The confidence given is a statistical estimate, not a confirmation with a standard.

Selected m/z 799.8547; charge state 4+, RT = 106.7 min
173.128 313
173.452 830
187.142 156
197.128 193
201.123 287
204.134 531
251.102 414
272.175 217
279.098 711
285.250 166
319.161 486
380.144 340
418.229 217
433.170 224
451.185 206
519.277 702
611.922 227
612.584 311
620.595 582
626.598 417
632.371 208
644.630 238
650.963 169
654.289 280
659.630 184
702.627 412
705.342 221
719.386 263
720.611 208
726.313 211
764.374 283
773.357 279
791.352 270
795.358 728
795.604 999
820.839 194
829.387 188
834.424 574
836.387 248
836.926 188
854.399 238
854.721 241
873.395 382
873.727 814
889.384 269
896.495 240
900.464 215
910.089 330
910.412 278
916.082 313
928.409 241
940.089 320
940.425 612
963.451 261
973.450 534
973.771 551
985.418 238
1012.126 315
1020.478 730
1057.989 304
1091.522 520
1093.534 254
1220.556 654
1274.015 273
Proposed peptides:
  YDTAQGGYAGVYGQGLHTVEAGEDSITVDGK with a calcium ion in place of two protons (+37.947 Da) (unlocalised) - 90%
Neutral mass: 3195.390 Da
Assignments: 204.13 y2 | 319.16 y3 | 418.23 y4 | 519.28 y5 | 632.37 y6 | 719.39 y7 | 834.42 y8 | 963.45 y9 | 1020.48 y10 | 1091.52 y11 | 650.96 y19³⁺ | 854.40 y25³⁺ | 873.40 y26³⁺ | 916.08 y27³⁺ | 973.45 y29³⁺ | 279.10 b2 | 380.14 b3 | 451.19 b4 | 433.17 b4-H2O | 1274.02 b25-H2O²⁺ | 251.10 a2 | 795.36 parent-H2O⁴⁺ | 795.60 parent-NH3⁴⁺ | 173.13 int(TV-CO) | 201.12 int(TV) | 873.73 y26³⁺+i

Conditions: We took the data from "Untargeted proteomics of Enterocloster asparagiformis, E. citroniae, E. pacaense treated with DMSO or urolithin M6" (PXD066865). Sample conditions: material: cell lysate; treatment: vehicle (DMSO); time: 4 h. Protease: trypsin. MS/MS acquired on Orbitrap Fusion.